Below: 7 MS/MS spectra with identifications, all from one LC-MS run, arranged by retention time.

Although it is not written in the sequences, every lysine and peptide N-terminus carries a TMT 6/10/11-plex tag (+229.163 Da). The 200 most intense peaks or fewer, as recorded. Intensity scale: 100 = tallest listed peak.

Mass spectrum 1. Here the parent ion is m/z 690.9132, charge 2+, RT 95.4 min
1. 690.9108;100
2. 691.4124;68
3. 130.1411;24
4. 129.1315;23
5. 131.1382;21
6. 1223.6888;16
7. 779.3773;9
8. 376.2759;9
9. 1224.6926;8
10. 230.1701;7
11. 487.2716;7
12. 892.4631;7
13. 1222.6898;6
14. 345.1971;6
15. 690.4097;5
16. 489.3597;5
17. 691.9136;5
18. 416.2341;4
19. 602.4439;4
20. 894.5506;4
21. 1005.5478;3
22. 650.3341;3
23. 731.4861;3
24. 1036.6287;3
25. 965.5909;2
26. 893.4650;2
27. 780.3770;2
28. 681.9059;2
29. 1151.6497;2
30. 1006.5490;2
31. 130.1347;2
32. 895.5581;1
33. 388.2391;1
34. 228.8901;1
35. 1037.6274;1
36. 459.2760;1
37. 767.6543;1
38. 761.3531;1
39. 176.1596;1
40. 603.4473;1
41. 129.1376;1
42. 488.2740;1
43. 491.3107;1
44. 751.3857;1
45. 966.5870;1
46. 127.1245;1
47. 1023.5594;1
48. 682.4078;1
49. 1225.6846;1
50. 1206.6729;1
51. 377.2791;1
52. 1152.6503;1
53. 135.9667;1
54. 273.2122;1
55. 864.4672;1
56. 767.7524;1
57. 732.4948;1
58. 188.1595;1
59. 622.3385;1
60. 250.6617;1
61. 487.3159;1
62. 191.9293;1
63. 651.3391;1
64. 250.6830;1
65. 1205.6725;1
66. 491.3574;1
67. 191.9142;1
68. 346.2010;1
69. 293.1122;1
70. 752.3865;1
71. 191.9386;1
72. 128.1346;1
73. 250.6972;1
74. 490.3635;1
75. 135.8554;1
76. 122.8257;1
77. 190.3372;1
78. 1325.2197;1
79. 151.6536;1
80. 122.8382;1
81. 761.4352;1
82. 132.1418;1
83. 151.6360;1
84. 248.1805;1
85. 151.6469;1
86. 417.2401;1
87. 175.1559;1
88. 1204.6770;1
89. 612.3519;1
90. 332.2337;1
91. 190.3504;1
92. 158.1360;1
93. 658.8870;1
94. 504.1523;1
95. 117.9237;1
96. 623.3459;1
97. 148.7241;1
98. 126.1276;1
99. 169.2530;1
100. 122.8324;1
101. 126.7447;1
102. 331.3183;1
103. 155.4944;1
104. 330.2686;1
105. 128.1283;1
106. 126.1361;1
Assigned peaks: 376.2759 (y1) | 489.3597 (y2) | 602.4439 (y3) | 731.4861 (y4) | 894.5506 (y5) | 965.5909 (y6) | 1036.6287 (y7) | 345.1971 (b1) | 416.2341 (b2) | 487.2716 (b3) | 650.3341 (b4) | 779.3773 (b5) | 892.4631 (b6) | 1005.5478 (b7) | 388.2391 (a2) | 459.2760 (a3) | 622.3385 (a4) | 751.3857 (a5) | 864.4672 (a6) | 681.9059 (precursor-H2O++) | 690.9108 (precursor++) | 293.1122 (internal-YE) | 230.1701 (cleaved tag) | 126.1276 (reporter) | 126.1361 (reporter) | 127.1245 (reporter) | 128.1283 (reporter) | 128.1346 (reporter) | 129.1315 (reporter) | 129.1376 (reporter) | 130.1347 (reporter) | 130.1411 (reporter) | 131.1382 (reporter) | 132.1418 (reporter M+1) | 346.2010 (b1 M+1) | 377.2791 (y1 M+1) | 417.2401 (b2 M+1) | 488.2740 (b3 M+1) | 490.3635 (y2 M+1) | 603.4473 (y3 M+1) | 623.3459 (a4 M+1) | 651.3391 (b4 M+1) | 682.4078 (precursor-H2O++ M+1) | 691.4124 (precursor++ M+1) | 691.9136 (precursor++ M+2) | 732.4948 (y4 M+1) | 752.3865 (a5 M+1) | 780.3770 (b5 M+1) | 893.4650 (b6 M+1) | 895.5581 (y5 M+1) | 966.5870 (y6 M+1) | 1006.5490 (b7 M+1) | 1037.6274 (y7 M+1)
Best match: DAAYEIIK
Conf.: very high
Error: +3.8 ppm
Order not shown by the fragments: none

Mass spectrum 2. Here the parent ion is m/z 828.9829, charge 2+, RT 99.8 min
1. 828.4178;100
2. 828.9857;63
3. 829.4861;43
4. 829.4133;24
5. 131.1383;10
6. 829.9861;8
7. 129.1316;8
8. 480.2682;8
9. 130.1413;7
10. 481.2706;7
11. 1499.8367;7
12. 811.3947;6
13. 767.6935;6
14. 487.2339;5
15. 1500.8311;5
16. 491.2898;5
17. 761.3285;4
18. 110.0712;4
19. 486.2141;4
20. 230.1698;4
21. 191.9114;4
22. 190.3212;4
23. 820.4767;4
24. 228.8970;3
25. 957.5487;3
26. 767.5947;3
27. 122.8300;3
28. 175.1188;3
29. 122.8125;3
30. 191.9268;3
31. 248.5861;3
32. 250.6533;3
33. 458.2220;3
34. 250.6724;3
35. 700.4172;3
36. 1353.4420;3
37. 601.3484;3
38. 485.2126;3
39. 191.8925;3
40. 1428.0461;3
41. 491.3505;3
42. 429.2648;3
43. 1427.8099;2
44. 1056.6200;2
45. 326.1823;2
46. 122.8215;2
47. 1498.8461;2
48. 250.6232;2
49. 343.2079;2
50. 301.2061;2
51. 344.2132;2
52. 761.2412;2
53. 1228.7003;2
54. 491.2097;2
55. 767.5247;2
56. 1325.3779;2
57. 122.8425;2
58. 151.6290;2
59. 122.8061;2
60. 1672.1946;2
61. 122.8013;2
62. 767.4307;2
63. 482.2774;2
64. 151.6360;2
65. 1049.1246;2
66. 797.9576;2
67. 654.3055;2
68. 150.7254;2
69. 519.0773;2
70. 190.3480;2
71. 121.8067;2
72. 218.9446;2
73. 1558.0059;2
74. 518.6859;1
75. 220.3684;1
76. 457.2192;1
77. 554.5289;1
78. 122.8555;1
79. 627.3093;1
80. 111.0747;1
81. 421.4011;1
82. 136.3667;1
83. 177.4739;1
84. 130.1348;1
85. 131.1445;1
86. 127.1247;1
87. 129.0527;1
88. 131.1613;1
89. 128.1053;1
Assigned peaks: 175.1188 (y1) | 957.5487 (y9) | 1056.6200 (y10) | 1228.7003 (y12) | 301.2061 (b1) | 429.2648 (b2) | 601.3484 (b4) | 700.4172 (b5) | 820.4767 (precursor-NH3++) | 828.9857 (precursor++) | 230.1698 (cleaved tag) | 127.1247 (reporter) | 129.1316 (reporter) | 130.1348 (reporter) | 130.1413 (reporter) | 131.1383 (reporter) | 131.1445 (reporter) | 829.4861 (precursor++ M+1) | 829.9861 (precursor++ M+2)
Best match: AQTAVQALSAAQIR
Conf.: high
Error: -0.5 ppm
Order not shown by the fragments: T3-A4, Q6-I13

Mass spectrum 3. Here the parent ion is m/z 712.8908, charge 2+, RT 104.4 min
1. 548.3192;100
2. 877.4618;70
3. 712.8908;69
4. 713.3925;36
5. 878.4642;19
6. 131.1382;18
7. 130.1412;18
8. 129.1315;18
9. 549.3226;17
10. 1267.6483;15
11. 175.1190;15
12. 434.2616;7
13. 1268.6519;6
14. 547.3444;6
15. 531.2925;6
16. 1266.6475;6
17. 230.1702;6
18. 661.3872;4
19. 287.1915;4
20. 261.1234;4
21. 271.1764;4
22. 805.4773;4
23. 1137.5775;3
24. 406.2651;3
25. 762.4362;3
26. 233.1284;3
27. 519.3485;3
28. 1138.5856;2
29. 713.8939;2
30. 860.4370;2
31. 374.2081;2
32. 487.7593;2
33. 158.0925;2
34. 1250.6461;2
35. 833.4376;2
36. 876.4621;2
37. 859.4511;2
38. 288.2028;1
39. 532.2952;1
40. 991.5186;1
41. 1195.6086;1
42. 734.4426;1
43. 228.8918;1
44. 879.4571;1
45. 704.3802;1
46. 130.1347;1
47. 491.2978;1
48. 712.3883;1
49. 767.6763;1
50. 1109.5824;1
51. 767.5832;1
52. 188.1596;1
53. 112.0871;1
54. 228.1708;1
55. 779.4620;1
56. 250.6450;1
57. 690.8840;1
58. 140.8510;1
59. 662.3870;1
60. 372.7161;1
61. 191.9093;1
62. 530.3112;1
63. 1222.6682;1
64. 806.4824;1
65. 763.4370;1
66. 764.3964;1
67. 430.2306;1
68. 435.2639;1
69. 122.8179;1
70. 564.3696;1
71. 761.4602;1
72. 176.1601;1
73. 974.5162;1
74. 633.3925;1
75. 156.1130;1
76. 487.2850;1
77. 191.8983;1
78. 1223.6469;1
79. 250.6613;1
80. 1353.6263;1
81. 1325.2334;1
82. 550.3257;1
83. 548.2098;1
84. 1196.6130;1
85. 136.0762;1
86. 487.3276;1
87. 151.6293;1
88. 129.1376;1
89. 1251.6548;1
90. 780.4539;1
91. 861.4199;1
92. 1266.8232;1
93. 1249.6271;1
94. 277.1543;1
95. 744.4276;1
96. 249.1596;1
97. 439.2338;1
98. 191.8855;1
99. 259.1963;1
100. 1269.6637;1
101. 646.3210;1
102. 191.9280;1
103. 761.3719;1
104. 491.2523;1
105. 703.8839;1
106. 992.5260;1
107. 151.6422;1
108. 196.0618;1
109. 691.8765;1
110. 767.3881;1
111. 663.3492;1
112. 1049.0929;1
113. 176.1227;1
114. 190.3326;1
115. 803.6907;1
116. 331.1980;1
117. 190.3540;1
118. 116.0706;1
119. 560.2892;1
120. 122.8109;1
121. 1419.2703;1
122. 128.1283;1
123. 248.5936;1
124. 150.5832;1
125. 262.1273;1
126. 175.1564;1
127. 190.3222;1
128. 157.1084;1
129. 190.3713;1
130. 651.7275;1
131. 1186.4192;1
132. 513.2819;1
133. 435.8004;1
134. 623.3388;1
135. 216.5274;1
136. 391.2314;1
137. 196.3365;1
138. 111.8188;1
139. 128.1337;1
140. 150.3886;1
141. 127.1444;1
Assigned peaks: 175.1190 (y1) | 288.2028 (y2) | 548.3192 (y4) | 663.3492 (y5) | 764.3964 (y6) | 991.5186 (y8) | 287.1915 (b1) | 434.2616 (b2) | 547.3444 (b3) | 661.3872 (b4) | 762.4362 (b5) | 877.4618 (b6) | 974.5162 (b7) | 1137.5775 (b8) | 157.1084 (y1-H2O) | 158.0925 (y1-NH3) | 271.1764 (y2-NH3) | 530.3112 (y4-H2O) | 531.2925 (y4-NH3) | 646.3210 (y5-NH3) | 744.4276 (b5-H2O) | 859.4511 (b6-H2O) | 860.4370 (b6-NH3) | 259.1963 (a1) | 406.2651 (a2) | 519.3485 (a3) | 633.3925 (a4) | 734.4426 (a5) | 1109.5824 (a8) | 703.8839 (precursor-H2O++) | 704.3802 (precursor-NH3++) | 712.8908 (precursor++) | 233.1284 (internal-PY-CO) | 249.1596 (internal-YL-CO) | 261.1234 (internal-PY) | 277.1543 (internal-YL) | 374.2081 (internal-PYL) | 112.0871 (R-NH3 immonium) | 136.0762 (Y immonium) | 230.1702 (cleaved tag) | 128.1283 (reporter) | 128.1337 (reporter) | 129.1315 (reporter) | 129.1376 (reporter) | 130.1347 (reporter) | 130.1412 (reporter) | 131.1382 (reporter) | 176.1227 (y1 M+1) | 262.1273 (internal-PY M+1) | 435.2639 (b2 M+1) | 532.2952 (y4-NH3 M+1) | 549.3226 (y4 M+1) | 550.3257 (y4 M+2) | 662.3870 (b4 M+1) | 713.3925 (precursor++ M+1) | 713.8939 (precursor++ M+2) | 763.4370 (b5 M+1) | 878.4642 (b6 M+1) | 992.5260 (y8 M+1) | 1138.5856 (b8 M+1)
Best match: GFINTDPYLR
Conf.: very high
Error: +0.6 ppm
Order not shown by the fragments: none

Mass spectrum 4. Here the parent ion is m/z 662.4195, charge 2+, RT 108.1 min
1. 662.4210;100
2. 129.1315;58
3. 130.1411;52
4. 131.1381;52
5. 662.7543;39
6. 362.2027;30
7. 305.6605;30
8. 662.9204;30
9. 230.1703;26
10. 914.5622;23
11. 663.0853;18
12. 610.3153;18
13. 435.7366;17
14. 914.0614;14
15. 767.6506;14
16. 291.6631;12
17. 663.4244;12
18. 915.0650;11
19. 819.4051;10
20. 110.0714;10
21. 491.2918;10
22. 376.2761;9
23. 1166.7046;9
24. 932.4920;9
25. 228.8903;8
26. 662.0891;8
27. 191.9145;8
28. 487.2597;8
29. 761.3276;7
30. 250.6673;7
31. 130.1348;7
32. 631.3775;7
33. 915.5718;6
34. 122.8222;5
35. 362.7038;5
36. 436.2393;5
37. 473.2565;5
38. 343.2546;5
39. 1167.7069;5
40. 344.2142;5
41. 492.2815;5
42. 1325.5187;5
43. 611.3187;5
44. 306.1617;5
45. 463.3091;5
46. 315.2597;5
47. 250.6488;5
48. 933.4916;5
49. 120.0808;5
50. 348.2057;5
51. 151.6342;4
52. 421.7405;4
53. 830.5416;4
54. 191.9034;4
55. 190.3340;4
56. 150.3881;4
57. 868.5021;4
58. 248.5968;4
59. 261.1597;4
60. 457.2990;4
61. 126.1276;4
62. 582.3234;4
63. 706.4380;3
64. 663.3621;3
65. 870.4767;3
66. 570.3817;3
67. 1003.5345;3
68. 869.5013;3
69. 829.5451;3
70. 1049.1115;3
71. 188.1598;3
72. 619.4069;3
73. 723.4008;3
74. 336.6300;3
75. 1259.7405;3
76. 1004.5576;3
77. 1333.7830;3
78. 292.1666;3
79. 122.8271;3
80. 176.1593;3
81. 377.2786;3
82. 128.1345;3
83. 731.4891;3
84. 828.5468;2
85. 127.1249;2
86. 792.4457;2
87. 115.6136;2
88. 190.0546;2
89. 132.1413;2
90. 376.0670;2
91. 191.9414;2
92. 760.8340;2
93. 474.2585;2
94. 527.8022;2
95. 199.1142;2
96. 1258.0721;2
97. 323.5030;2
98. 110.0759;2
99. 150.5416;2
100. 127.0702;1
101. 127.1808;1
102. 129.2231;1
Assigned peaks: 376.2761 (y1) | 868.5021 (y5) | 491.2918 (y6++) | 343.2546 (b1) | 619.4069 (b3) | 706.4380 (b4) | 344.2142 (y4-H2O++) | 315.2597 (a1) | 662.4210 (precursor++) | 230.1703 (cleaved tag) | 126.1276 (reporter) | 127.1249 (reporter) | 128.1345 (reporter) | 129.1315 (reporter) | 130.1348 (reporter) | 130.1411 (reporter) | 131.1381 (reporter) | 132.1413 (reporter M+1) | 377.2786 (y1 M+1) | 662.9204 (precursor++ M+1) | 663.4244 (precursor++ M+2) | 869.5013 (y5 M+1)
Best match: IIYSIEK
Conf.: high
Error: +2.2 ppm
Order not shown by the fragments: I5-E6

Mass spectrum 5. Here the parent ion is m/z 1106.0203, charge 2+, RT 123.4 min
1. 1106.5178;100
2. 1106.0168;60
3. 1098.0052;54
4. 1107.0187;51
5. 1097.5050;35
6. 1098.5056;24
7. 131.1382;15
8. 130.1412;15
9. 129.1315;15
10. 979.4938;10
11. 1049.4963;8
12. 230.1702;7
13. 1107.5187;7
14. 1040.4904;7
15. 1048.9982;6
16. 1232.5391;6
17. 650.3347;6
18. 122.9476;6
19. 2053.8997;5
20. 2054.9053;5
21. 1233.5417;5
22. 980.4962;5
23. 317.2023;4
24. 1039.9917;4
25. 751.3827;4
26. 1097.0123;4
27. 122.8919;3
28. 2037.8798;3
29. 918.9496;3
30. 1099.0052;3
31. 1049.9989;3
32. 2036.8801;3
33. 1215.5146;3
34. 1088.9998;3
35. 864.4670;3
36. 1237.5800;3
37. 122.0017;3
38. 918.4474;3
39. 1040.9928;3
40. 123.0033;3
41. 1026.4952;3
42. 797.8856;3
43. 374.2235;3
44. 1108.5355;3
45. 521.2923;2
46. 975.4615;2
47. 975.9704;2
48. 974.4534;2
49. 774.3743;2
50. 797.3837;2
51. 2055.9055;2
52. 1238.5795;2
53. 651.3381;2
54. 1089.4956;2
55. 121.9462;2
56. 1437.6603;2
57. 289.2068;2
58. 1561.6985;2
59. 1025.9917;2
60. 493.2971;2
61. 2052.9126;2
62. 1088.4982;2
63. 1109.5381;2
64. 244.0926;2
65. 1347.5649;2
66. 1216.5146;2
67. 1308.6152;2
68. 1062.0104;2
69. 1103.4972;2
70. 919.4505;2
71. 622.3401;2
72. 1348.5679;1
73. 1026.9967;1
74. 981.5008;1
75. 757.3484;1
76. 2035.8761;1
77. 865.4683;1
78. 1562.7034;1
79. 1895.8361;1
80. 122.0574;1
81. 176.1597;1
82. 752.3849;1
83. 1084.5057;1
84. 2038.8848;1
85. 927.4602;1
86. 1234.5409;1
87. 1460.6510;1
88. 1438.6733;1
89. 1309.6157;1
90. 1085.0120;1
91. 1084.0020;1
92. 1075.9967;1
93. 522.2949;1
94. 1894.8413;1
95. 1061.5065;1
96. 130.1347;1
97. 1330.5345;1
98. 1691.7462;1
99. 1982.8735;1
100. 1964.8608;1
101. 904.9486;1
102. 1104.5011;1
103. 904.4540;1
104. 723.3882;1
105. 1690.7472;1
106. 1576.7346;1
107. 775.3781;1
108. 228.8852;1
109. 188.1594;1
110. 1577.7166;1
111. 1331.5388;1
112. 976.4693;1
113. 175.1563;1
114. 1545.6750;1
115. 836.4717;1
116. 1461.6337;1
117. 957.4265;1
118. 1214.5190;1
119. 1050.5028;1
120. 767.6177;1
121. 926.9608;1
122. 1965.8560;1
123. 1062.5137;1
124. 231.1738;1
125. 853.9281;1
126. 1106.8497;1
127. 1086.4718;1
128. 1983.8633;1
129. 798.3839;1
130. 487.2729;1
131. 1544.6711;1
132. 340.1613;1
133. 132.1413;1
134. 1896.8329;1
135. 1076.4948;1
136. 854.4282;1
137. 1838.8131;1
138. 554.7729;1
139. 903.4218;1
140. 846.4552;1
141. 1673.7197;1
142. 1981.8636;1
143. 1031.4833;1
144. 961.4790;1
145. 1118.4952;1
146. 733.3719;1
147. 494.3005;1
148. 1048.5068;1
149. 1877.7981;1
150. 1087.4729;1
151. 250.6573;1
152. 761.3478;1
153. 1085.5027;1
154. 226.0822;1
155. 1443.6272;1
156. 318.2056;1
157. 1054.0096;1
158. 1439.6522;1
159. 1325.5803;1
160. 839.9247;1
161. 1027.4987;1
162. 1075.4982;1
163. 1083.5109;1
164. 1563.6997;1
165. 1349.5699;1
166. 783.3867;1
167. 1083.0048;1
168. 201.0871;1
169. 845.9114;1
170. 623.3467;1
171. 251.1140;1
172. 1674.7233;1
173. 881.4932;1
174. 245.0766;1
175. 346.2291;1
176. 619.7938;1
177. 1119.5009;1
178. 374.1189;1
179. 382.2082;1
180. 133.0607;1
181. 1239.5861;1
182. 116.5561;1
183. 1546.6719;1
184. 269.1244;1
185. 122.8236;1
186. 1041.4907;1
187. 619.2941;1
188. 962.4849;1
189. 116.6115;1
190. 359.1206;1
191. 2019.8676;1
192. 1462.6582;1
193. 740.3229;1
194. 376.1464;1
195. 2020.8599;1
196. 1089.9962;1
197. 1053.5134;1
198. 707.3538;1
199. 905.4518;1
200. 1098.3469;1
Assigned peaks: 133.0607 (y1) | 376.1464 (y3) | 774.3743 (y6) | 903.4218 (y7) | 974.4534 (y8) | 1103.4972 (y9) | 1232.5391 (y10) | 1347.5649 (y11) | 1460.6510 (y12) | 1561.6985 (y13) | 1690.7472 (y14) | 1894.8413 (y16) | 317.2023 (b1) | 374.2235 (b2) | 521.2923 (b3) | 650.3347 (b4) | 751.3827 (b5) | 864.4670 (b6) | 979.4938 (b7) | 1108.5355 (b8) | 1237.5800 (b9) | 1308.6152 (b10) | 1437.6603 (b11) | 797.3837 (b12++) | 853.9281 (b13++) | 918.4474 (b14++) | 975.4615 (b15++) | 1039.9917 (b16++) | 244.0926 (y2-H2O) | 245.0766 (y2-NH3) | 359.1206 (y3-NH3) | 757.3484 (y6-NH3) | 957.4265 (y8-NH3) | 1086.4718 (y9-NH3) | 1214.5190 (y10-H2O) | 1215.5146 (y10-NH3) | 1330.5345 (y11-NH3) | 1443.6272 (y12-NH3) | 1544.6711 (y13-NH3) | 1673.7197 (y14-NH3) | 1877.7981 (y16-NH3) | 733.3719 (b5-H2O) | 846.4552 (b6-H2O) | 961.4790 (b7-H2O) | 1576.7346 (b12-NH3) | 1031.4833 (b16-NH3++) | 289.2068 (a1) | 346.2291 (a2) | 493.2971 (a3) | 622.3401 (a4) | 723.3882 (a5) | 836.4717 (a6) | 1097.0123 (precursor-H2O++) | 1097.5050 (precursor-NH3++) | 1106.0168 (precursor++) | 201.0871 (internal-EA) | 374.1189 (internal-DEE) | 230.1702 (cleaved tag) | 129.1315 (reporter) | 130.1347 (reporter) | 130.1412 (reporter) | 131.1382 (reporter) | 132.1413 (reporter M+1) | 231.1738 (cleaved tag M+1) | 318.2056 (b1 M+1) | 494.3005 (a3 M+1) | 522.2949 (b3 M+1) | 623.3467 (a4 M+1) | 651.3381 (b4 M+1) | 752.3849 (b5 M+1) | 775.3781 (y6 M+1) | 797.8856 (b12++ M+1) | 798.3839 (b12++ M+2) | 854.4282 (b13++ M+1) | 865.4683 (b6 M+1) | 918.9496 (b14++ M+1) | 919.4505 (b14++ M+2) | 962.4849 (b7-H2O M+1) | 975.9704 (b15++ M+1) | 976.4693 (b15++ M+2) | 980.4962 (b7 M+1) | 981.5008 (b7 M+2) | 1040.4904 (b16++ M+1) | 1040.9928 (b16++ M+2) | 1041.4907 (b16++ M+3) | 1087.4729 (y9-NH3 M+1) | 1098.0052 (precursor-NH3++ M+1) | 1098.5056 (precursor-NH3++ M+2) | 1099.0052 (precursor-NH3++ M+3) | 1104.5011 (y9 M+1) | 1106.5178 (precursor++ M+1) | 1107.0187 (precursor++ M+2) | 1107.5187 (precursor++ M+3) | 1109.5381 (b8 M+1) | 1216.5146 (y10-NH3 M+1) | 1233.5417 (y10 M+1) | 1234.5409 (y10 M+2) | 1238.5795 (b9 M+1) | 1239.5861 (b9 M+2) | 1309.6157 (b10 M+1) | 1331.5388 (y11-NH3 M+1) | 1348.5679 (y11 M+1) | 1349.5699 (y11 M+2) | 1438.6733 (b11 M+1) | 1545.6750 (y13-NH3 M+1) | 1546.6719 (y13-NH3 M+2) | 1562.7034 (y13 M+1) | 1563.6997 (y13 M+2) | 1674.7233 (y14-NH3 M+1) | 1691.7462 (y14 M+1) | 1895.8361 (y16 M+1) | 1896.8329 (y16 M+2)
Best match: SGFETIDEEAERLENEN
Conf.: very high
Error: +3.7 ppm
Order not shown by the fragments: none

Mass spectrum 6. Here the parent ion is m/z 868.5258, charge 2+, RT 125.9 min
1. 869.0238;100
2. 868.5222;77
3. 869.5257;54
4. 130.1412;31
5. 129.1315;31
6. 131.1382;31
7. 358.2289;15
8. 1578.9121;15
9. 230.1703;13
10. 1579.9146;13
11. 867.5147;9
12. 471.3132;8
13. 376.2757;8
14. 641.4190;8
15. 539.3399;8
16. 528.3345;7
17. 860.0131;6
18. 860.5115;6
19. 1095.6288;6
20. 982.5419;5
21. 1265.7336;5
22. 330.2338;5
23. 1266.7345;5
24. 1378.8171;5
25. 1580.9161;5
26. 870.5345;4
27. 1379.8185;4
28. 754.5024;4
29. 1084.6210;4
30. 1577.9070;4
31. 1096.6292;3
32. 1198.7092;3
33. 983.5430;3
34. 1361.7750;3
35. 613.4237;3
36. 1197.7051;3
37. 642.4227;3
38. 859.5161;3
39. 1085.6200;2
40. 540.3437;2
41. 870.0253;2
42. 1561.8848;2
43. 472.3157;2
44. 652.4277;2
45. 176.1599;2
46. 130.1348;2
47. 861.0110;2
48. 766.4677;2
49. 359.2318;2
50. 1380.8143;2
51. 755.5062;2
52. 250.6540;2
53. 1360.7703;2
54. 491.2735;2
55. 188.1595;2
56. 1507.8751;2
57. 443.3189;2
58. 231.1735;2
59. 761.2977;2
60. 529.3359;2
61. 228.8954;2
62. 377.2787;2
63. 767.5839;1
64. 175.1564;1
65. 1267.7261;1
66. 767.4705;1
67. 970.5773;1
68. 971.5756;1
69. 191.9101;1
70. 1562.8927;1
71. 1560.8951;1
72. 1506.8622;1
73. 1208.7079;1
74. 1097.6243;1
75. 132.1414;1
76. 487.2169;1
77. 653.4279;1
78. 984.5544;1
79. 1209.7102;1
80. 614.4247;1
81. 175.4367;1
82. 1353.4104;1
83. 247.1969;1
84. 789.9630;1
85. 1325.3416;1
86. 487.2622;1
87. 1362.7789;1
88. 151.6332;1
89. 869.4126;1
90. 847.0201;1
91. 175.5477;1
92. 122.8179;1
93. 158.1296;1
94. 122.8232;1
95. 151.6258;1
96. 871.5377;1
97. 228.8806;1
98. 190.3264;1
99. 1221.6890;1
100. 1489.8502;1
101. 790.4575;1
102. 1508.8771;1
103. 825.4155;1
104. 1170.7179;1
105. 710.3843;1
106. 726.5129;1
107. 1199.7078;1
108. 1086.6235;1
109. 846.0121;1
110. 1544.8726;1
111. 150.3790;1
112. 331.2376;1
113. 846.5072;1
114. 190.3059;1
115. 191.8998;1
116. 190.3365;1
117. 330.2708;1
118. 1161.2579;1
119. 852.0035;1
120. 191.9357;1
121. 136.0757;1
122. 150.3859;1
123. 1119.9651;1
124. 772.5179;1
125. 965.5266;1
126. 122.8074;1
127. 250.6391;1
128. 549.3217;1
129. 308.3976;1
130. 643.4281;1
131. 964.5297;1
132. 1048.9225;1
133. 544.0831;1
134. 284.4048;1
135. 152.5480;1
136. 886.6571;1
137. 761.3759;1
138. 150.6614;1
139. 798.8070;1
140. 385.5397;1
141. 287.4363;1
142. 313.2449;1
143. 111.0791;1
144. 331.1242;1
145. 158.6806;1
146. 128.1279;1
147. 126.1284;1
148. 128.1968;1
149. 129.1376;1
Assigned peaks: 376.2757 (y1) | 539.3399 (y2) | 652.4277 (y3) | 766.4677 (y4) | 982.5419 (y6) | 1095.6288 (y7) | 1208.7079 (y8) | 1265.7336 (y9) | 1378.8171 (y10) | 358.2289 (b1) | 471.3132 (b2) | 528.3345 (b3) | 641.4190 (b4) | 754.5024 (b5) | 970.5773 (b7) | 1084.6210 (b8) | 1197.7051 (b9) | 1360.7703 (b10) | 964.5297 (y6-H2O) | 330.2338 (a1) | 443.3189 (a2) | 613.4237 (a4) | 726.5129 (a5) | 859.5161 (precursor-H2O++) | 860.0131 (precursor-NH3++) | 868.5222 (precursor++) | 331.1242 (internal-DTN) | 136.0757 (Y immonium) | 230.1703 (cleaved tag) | 126.1284 (reporter) | 128.1279 (reporter) | 129.1315 (reporter) | 129.1376 (reporter) | 130.1348 (reporter) | 130.1412 (reporter) | 131.1382 (reporter) | 132.1414 (reporter M+1) | 231.1735 (cleaved tag M+1) | 331.2376 (a1 M+1) | 359.2318 (b1 M+1) | 377.2787 (y1 M+1) | 472.3157 (b2 M+1) | 529.3359 (b3 M+1) | 540.3437 (y2 M+1) | 614.4247 (a4 M+1) | 642.4227 (b4 M+1) | 643.4281 (b4 M+2) | 653.4279 (y3 M+1) | 755.5062 (b5 M+1) | 767.4705 (y4 M+1) | 860.5115 (precursor-NH3++ M+1) | 861.0110 (precursor-NH3++ M+2) | 869.0238 (precursor++ M+1) | 869.5257 (precursor++ M+2) | 870.0253 (precursor++ M+3) | 965.5266 (y6-H2O M+1) | 971.5756 (b7 M+1) | 983.5430 (y6 M+1) | 984.5544 (y6 M+2) | 1085.6200 (b8 M+1) | 1086.6235 (b8 M+2) | 1096.6292 (y7 M+1) | 1097.6243 (y7 M+2) | 1198.7092 (b9 M+1) | 1199.7078 (b9 M+2) | 1209.7102 (y8 M+1) | 1266.7345 (y9 M+1) | 1361.7750 (b10 M+1) | 1362.7789 (b10 M+2) | 1379.8185 (y10 M+1) | 1380.8143 (y10 M+2)
Best match: QLGILDTNIYK
Conf.: very high
Error: +4.9 ppm
Order not shown by the fragments: D6-T7

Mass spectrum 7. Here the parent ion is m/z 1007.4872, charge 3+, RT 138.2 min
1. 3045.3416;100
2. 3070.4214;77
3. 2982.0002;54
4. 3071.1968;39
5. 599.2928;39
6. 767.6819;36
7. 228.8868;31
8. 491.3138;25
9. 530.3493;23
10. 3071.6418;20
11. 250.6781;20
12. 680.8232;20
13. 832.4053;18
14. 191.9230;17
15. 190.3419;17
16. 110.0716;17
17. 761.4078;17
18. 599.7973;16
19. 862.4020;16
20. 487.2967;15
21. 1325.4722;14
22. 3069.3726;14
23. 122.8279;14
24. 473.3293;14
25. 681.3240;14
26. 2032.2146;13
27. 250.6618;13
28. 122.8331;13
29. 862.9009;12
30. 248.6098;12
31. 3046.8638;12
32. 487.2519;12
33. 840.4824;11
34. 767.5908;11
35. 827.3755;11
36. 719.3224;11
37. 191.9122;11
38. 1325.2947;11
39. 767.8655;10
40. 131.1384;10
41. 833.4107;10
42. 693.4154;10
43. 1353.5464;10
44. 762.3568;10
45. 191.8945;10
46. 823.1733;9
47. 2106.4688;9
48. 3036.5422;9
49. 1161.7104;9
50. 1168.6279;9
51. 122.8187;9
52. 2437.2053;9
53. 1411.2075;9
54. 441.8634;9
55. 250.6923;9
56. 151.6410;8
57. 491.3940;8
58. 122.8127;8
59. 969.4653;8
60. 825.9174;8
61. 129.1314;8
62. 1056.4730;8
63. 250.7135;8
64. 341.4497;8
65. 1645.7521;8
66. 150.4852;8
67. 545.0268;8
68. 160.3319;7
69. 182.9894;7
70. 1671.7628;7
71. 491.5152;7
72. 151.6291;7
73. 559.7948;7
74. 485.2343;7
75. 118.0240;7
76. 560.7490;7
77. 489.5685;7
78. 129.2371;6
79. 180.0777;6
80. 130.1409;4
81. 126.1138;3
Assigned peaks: 473.3293 (y2) | 530.3493 (y3) | 693.4154 (y4) | 840.4824 (y5) | 1168.6279 (y9) | 719.3224 (b5) | 832.4053 (b6) | 969.4653 (b7) | 485.2343 (b7++) | 599.2928 (b9++) | 680.8232 (b10++) | 762.3568 (b11++) | 862.4020 (b13++) | 110.0716 (H immonium) | 129.1314 (reporter) | 130.1409 (reporter) | 131.1384 (reporter) | 599.7973 (b9++ M+1) | 681.3240 (b10++ M+1) | 833.4107 (b6 M+1) | 862.9009 (b13++ M+1)
Best match: GAMDDLHLDYYEAEGEAAFYGPK
Conf.: very high
Error: +2.7 ppm
Order not shown by the fragments: G1-D5, L8-D9, E12-A13, G15-A18, P22-K23

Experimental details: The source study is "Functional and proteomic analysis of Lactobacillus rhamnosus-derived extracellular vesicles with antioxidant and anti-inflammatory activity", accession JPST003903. Source species: Lacticaseibacillus rhamnosus. Vesicles lysed in 8 M urea, reduced with DTT, alkylated with iodoacetamide, trypsin digested, C18 desalted, TMT 6-plex labelled and pooled; nano-LC on PepMap C18 50 cm, 180 min gradient, Orbitrap Exploris 480. Peptides were produced with trypsin as the protease. Fragmented by HCD.